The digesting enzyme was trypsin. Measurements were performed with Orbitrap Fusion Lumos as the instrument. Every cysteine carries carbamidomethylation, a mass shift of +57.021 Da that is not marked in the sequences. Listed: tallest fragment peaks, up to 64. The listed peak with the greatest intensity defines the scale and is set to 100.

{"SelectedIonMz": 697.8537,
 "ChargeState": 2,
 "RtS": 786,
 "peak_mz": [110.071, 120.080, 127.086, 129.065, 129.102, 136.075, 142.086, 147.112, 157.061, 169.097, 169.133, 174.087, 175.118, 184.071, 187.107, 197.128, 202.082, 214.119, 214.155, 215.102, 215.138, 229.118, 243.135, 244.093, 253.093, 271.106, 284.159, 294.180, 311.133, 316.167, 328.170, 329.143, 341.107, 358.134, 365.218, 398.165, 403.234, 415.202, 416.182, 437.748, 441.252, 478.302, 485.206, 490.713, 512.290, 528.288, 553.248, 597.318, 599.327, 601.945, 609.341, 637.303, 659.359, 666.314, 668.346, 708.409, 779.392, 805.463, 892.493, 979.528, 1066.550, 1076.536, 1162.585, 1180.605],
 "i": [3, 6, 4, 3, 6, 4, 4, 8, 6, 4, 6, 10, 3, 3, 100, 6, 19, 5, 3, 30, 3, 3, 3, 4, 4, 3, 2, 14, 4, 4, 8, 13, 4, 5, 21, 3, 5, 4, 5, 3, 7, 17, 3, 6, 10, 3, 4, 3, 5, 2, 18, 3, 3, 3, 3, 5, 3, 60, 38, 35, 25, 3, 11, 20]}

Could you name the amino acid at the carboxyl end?
Lysine [K].

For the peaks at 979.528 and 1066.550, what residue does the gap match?
Gap: 87.022 | Match: serine (S) | Residue mass: 87.032

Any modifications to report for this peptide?
No reportable modification.

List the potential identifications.
DVNSSSPVMLAFK
Confidence: 0.99

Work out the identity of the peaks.
187.107 = a2, 805.463 = y7, 892.493 = y8, 979.528 = y9, 215.102 = b2, 1066.550 = y10, 365.218 = y3, 1180.605 = y11, 202.082 = internal-NS, 609.341 = y5, 478.302 = y4, 294.180 = y2, 329.143 = b3, 1162.585 = y11-H2O, 174.087 = internal-NS-CO, 512.290 = internal-PVMLA, 147.112 = y1, 328.170 = internal-PVM, 441.252 = internal-PVML, 129.102 = y1-H2O, 120.080 = imm F, 169.133 = internal-PV-CO, 197.128 = internal-PV, 403.234 = y7 2+, 708.409 = y6, 214.119 = internal-VN, 311.133 = b3-H2O, 415.202 = internal-SPVM, 316.167 = internal-MLA, 184.071 = internal-NS-H2O, 398.165 = b4-H2O, 437.748 = y8-H2O 2+, 659.359 = internal-PVMLAF, 284.159 = internal-SPV